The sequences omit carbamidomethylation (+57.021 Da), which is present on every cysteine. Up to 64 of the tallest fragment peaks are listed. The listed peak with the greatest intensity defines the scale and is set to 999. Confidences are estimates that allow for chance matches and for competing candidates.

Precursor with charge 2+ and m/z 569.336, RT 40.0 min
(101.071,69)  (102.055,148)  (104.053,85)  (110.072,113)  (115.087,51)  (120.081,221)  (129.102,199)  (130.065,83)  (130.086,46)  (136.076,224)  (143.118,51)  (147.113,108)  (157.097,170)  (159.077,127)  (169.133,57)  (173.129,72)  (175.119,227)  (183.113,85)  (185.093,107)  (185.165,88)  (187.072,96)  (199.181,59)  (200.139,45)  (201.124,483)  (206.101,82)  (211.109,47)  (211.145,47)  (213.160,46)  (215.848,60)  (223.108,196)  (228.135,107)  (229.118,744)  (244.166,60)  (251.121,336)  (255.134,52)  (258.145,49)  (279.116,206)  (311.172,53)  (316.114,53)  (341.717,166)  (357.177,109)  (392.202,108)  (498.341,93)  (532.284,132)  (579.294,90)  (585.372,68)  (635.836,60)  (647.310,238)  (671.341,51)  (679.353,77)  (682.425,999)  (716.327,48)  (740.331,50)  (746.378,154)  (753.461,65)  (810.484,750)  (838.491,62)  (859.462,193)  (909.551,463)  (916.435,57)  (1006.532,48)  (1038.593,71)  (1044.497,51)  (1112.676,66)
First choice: VEVGAPSPLLR
Match probability: 99%
Other candidates: none
Protein: Isoniazid-induced protein IniA (iniA, P9WJ99); Protein's organism: Mycobacterium tuberculosis; Neutral mass: 1136.657 Da
Marked peaks: y1 at 175.119, y4 at 498.341, y5 at 585.372, y6 at 682.425, y6++ at 341.717, y7 at 753.461, y8 at 810.484, y9 at 909.551, y10 at 1038.593, b2 at 229.118, b2-H2O at 211.109, a2 at 201.124, internal VG-CO at 129.102, internal VG at 157.097, internal PS at 185.093, internal PL at 211.145, internal VGA at 228.135, internal EVGA at 357.177, E immonium at 102.055

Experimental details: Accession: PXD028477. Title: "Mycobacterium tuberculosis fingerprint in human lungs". The study's record names Homo sapiens and Mycobacterium tuberculosis H37Rv. The sample: material: exhaled breath condensate; extract: total protein, trypsin digest. Peptides were generated by digestion with trypsin. Run on Q Exactive HF-X.